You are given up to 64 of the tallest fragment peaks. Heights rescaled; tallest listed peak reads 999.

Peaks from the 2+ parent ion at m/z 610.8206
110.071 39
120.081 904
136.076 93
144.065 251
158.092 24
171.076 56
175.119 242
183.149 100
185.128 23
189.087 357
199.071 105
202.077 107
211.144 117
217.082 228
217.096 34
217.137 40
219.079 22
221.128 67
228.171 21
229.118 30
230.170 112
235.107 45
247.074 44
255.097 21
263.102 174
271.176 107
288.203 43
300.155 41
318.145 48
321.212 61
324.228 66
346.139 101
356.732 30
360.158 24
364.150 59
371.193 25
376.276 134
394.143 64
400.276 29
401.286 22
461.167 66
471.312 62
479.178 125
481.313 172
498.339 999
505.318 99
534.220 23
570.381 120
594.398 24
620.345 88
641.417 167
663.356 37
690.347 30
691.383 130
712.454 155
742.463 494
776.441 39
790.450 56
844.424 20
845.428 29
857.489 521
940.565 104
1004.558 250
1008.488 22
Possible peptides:
1. DTFDMIPILR: 99%
Mods: none | Error: -0.4 ppm | Neutral mass: 1219.627 Da | Order not fixed by the main ion series: D1-T2, M5-I6
Ions assigned:
120.081 → Imm-F
158.092 → y1-NH3
175.119 → y1
183.149 → int(IP-CO)
189.087 → a2
199.071 → b2-H2O
211.144 → int(IP)
217.082 → b2
219.079 → int(DM-CO)
235.107 → int(FD-CO)
247.074 → int(DM)
263.102 → int(FD)
271.176 → y2-NH3
288.203 → y2
324.228 → int(IPI)
346.139 → b3-H2O
360.158 → int(DMI)
364.150 → b3
394.143 → int(FDM)
401.286 → y3
461.167 → b4-H2O
479.178 → b4
481.313 → y4-NH3
498.339 → y4
594.398 → y5-NH3
742.463 → y6
857.489 → y7
1004.558 → y8

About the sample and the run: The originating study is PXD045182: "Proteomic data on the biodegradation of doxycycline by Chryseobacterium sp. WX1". Sample species: Chryseobacterium sp. P567. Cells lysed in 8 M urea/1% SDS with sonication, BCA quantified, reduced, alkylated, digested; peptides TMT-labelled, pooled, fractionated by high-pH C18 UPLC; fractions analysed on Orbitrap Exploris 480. Conditions of this sample: strain: WX1; material: cells; time: 24 h; medium: doxycycline degradation medium. Digestion was done with trypsin. Spectra from Orbitrap Exploris 480, fragmentation method HCD.